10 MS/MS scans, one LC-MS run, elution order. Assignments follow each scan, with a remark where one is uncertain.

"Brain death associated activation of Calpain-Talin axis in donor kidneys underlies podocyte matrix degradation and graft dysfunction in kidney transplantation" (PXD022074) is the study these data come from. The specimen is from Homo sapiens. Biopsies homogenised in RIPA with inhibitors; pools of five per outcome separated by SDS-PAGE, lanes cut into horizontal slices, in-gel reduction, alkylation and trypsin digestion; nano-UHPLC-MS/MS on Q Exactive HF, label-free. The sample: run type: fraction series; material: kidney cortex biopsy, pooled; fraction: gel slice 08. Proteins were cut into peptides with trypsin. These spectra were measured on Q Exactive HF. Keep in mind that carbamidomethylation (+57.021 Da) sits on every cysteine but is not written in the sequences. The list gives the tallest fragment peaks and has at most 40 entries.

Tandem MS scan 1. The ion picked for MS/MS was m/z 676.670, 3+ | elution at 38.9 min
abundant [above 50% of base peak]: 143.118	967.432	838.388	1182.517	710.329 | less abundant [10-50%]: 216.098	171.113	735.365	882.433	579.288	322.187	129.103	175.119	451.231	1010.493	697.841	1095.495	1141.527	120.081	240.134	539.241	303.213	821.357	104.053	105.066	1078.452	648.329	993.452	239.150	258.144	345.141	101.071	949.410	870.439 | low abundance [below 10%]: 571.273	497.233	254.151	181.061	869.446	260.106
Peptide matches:
1. QKFETPGVMQFSSEEKR (99%)
Fragment assignments: y1 175.119, y2 303.213, y5 648.329, y6 735.365, y7 882.433, y8 1010.493, y9 1141.527, y9^2 571.273, y12^2 697.841, y8-17^2 497.233, b2-18 239.150, b2-17 240.134, b8-18 869.446, b8-17 870.439, a1 101.071, internal-PGV 254.151, imm(M) 104.053, imm(F) 120.081
Probable co-eluting peptide: GISQEQMQEFR, charge 2, m/z 676.82; its peaks: b2 171.113, b3 258.144, y2 322.187, y3 451.231, y4 579.288, y5 710.329, y6 838.388, y7 967.432, y8 1095.495, y9 1182.517

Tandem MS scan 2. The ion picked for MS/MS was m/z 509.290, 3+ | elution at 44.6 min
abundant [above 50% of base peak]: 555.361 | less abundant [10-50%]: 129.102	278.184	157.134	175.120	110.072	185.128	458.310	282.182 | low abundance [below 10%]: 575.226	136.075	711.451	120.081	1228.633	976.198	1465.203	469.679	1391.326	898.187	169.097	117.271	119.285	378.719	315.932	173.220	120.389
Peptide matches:
1. IAIKNCDGVPALVR (90%)
Fragment assignments: y1 175.120, y4 458.310, y5 555.361, y5^2 278.184, y7 711.451, b2 185.128, a2 157.134, internal-PA 169.097, internal-PAL 282.182

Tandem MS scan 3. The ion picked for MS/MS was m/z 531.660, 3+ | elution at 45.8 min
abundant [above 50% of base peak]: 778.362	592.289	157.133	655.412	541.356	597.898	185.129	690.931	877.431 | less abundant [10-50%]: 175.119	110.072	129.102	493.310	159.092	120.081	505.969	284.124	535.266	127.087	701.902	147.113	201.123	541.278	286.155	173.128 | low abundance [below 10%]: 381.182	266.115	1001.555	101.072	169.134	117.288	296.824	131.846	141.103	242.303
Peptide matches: no peptide assigned

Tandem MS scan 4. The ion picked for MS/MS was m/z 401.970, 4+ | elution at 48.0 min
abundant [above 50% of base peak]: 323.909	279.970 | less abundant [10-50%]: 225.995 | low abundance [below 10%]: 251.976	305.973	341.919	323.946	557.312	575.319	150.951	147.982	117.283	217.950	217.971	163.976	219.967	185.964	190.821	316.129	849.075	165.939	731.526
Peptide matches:
1. REIGTSDKEILTSR (60%)
2. another sequence or form (40%)
Fragment assignments: y10^2 575.319, b5 557.312

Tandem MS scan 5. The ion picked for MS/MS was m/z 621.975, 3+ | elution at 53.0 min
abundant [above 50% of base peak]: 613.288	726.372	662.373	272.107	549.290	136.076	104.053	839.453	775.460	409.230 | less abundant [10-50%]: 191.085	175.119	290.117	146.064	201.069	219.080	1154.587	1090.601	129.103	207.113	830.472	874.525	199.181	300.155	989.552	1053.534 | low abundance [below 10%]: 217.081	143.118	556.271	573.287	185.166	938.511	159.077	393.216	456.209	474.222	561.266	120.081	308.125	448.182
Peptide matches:
1. MSAYSGITDVIIGM[+15.9949]PHR (99%)
Fragment assignments: y1 175.119, y3 409.230, y4 556.271, y5 613.288, y6 726.372, y7 839.453, y10 1154.587, b2 219.080, b3 290.117, y5-64 549.290, y6-64 662.373, y7-64 775.460, y8-64 874.525, y9-64 989.552, y10-64 1090.601, b2-18 201.069, b3-18 272.107, a2 191.085, internal-SA 159.077, internal-TD 217.081, internal-YSG 308.125, imm(M) 104.053, imm(Y) 136.076

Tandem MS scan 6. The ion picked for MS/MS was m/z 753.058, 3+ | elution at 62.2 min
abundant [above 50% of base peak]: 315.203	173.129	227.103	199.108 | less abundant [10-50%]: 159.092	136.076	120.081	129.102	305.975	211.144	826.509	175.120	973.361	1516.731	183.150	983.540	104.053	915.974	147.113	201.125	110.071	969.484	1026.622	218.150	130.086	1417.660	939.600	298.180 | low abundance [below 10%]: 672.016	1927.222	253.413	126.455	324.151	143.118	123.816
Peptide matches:
1. SLPEPLMTYELHGDFIVPAK (90%)
Fragment assignments: y1 147.113, y2 218.150, y3 315.203, y9 983.540, y16^2 915.974, b2 201.125, b3 298.180, y1-18 129.102, y1-17 130.086, a2 173.129, internal-LP-28 183.150, internal-PE-28 199.108, internal-LP 211.144, internal-PE 227.103, imm(M) 104.053, imm(H) 110.071, imm(F) 120.081, imm(Y) 136.076

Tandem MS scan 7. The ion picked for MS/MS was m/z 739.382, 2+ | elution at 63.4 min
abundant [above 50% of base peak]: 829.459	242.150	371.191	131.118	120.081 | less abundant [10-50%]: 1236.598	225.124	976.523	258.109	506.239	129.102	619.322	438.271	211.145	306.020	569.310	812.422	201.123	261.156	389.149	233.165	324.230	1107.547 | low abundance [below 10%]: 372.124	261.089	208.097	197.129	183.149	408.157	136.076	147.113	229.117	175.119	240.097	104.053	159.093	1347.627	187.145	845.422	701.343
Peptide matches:
1. IQEMFPLLNMNK (99%)
Fragment assignments: y1 147.113, y2 261.156, y4 506.239, y5 619.322, y7 829.459, y8 976.523, b2 242.150, b3 371.191, y1-18 129.102, b2-17 225.124, internal-PL-28 183.149, internal-PL 211.145, internal-QE-18 240.097, internal-QE 258.109, internal-EM 261.089, internal-PLL 324.230, internal-QEM 389.149, internal-EMF 408.157, internal-PLLN 438.271, internal-PLLNM 569.310, imm(M) 104.053, imm(F) 120.081

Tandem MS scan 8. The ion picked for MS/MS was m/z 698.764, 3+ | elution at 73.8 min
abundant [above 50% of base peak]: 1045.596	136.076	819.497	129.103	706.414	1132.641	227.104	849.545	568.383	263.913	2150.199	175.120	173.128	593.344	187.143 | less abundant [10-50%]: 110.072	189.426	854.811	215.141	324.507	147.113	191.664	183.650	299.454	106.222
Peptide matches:
1. VALKGVPALLSPELLYALAR (90%)
Fragment assignments: y1 175.120, y5 593.344, y6 706.414, y7 819.497, y9 1045.596, y10 1132.641, b6 568.383, b9 849.545, internal-PE 227.104, imm(Y) 136.076

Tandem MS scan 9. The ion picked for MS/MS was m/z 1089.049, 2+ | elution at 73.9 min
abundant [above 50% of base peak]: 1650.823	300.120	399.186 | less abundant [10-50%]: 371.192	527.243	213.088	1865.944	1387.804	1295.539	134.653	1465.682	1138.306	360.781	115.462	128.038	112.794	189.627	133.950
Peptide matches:
1. SPDVQPISASAAYILSEICR (30%)
2. another sequence or form (70%)
Fragment assignments: y15 1650.823, b3 300.120, b4 399.186, b5 527.243, a4 371.192, internal-PD 213.088

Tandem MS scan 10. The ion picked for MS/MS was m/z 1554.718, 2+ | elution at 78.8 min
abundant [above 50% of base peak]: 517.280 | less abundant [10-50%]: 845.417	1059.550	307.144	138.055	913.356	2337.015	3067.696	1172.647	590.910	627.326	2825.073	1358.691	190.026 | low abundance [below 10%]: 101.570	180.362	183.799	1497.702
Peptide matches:
1. TQDQDENVALEACEFWLTLAEQPICK (60%)
2. another sequence or form (40%)
Fragment assignments: y2 307.144, y4 517.280, y7 845.417, y9 1059.550, y10 1172.647, b8-17 913.356